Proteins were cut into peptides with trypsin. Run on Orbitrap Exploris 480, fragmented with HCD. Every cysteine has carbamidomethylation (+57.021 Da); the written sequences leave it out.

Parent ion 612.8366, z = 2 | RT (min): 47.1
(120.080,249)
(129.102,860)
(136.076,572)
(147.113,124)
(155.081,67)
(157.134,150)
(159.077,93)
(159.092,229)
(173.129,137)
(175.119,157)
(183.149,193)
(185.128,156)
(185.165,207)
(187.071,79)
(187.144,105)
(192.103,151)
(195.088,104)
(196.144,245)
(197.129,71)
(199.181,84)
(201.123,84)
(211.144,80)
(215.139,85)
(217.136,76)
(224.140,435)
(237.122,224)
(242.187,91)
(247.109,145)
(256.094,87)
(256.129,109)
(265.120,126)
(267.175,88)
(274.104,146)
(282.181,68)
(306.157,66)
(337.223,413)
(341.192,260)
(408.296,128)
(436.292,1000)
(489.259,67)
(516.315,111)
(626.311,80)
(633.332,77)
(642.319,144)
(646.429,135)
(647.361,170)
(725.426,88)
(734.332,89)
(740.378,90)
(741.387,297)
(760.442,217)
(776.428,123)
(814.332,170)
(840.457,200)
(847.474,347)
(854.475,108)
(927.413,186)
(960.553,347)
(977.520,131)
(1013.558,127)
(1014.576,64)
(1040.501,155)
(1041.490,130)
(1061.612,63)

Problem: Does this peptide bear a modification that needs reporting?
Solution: None to report.

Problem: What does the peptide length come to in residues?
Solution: Its length is 10 residues.

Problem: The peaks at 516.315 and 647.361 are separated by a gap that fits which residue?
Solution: The step is 131.046; methionine (M) has residue mass 131.040 and matches it.

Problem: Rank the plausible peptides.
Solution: YTLSLMVLER
Certainty: 99%

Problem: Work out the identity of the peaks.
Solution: 175.119 (y1), 516.315 (y4), 647.361 (y5), 760.442 (y6), 847.474 (y7), 960.553 (y8), 1061.612 (y9), 265.120 (b2), 247.109 (b2-H2O), 237.122 (a2), 136.076 (imm(Y))